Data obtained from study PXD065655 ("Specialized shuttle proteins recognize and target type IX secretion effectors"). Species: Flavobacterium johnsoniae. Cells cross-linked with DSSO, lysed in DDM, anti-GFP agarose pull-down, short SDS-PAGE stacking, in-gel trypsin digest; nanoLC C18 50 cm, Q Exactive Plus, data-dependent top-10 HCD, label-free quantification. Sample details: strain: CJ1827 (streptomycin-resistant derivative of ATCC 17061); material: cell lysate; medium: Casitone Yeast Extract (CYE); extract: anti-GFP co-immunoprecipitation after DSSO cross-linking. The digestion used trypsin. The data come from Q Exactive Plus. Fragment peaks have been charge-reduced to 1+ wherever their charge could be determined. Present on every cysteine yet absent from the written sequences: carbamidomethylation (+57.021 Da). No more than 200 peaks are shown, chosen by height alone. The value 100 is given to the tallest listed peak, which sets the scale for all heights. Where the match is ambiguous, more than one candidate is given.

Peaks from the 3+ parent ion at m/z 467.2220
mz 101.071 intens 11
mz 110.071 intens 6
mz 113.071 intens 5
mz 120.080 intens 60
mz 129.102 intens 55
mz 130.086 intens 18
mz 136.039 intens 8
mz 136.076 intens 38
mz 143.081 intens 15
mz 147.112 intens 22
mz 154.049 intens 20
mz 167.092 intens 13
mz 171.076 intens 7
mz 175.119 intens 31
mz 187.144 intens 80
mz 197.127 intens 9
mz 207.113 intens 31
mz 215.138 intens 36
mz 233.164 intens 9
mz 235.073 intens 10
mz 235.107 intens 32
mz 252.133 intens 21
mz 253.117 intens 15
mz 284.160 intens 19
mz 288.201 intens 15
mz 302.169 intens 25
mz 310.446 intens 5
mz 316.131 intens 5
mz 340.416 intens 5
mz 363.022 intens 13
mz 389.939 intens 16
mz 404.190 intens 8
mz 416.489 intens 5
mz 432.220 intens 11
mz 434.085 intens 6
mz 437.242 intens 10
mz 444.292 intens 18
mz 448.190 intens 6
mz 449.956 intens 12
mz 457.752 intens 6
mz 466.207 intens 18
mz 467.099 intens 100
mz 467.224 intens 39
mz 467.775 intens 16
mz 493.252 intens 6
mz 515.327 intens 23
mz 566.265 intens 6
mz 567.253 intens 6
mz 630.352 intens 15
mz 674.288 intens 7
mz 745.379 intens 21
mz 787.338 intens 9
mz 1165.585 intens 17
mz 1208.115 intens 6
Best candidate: SM(ox)YEKN(deam)DAGVIR
Estimated confidence: confident
Alternative assignments: none found
Mods: oxidation on M2 and deamidation on N6; Molecular formula: C58H94N16O22S; Calculated mass: 1398.6449 Da; Error: -0.5 ppm; Intensity explained: 21%; Backbone bonds with an ion: 8 of 11; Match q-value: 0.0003; Protein's organism: Flavobacterium johnsoniae; Measured neutral mass: 1398.644 Da
Peak labels: 136.076 immonium Y, 171.076 b2-CH4SO, 175.119 y1, 235.073 b2, 288.201 y2, 437.242 y8^2, 444.292 y4, 493.252 y9-NH3^2, 515.327 y5, 630.352 y6, 745.379 y7, 1165.585 y10